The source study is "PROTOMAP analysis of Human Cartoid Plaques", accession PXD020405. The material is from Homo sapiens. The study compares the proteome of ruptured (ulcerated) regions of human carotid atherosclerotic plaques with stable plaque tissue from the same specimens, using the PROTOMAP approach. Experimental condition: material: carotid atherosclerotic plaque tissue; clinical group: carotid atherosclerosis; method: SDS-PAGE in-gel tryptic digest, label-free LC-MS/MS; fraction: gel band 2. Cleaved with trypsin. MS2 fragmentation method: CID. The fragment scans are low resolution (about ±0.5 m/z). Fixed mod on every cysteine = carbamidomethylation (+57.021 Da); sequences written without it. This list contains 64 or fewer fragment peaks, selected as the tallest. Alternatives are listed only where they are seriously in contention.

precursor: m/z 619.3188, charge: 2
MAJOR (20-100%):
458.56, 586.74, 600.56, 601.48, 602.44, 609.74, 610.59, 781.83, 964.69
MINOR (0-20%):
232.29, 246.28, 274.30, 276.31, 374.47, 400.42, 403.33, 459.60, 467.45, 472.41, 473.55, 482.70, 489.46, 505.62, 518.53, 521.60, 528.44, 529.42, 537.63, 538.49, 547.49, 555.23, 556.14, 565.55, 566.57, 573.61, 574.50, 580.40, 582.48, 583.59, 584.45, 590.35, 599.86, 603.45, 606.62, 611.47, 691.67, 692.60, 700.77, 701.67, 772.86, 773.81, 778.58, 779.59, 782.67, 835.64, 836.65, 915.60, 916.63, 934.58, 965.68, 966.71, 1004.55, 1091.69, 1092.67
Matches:
  CIEGSYKGPVK (0.99)
Molecular formula: C54H88N14O17S
Monoisotopic mass: 1236.6173 Da
Precursor mass error: +4.7 ppm
Share of listed intensity explained: 30%
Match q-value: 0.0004
Protein: Attractin (ATRN, O75882)
Protein's organism: Homo sapiens
Residues the ladder does not order: C1-I2, G8-V10
Annotation:
400.42,y4
528.44,y5 +K
691.67,y6 +Y
778.58,y7 +S
835.64,y8 +G
964.69,y9 +E
274.30,b2 +CI
403.33,b3 +E
547.49,b5 +GS
1091.69,b10
529.42,b5-18
246.28,y2 or a2
610.59,p-18^2
779.59,y7+i
836.65,y8+i
965.68,y9+i
1092.67,b10+i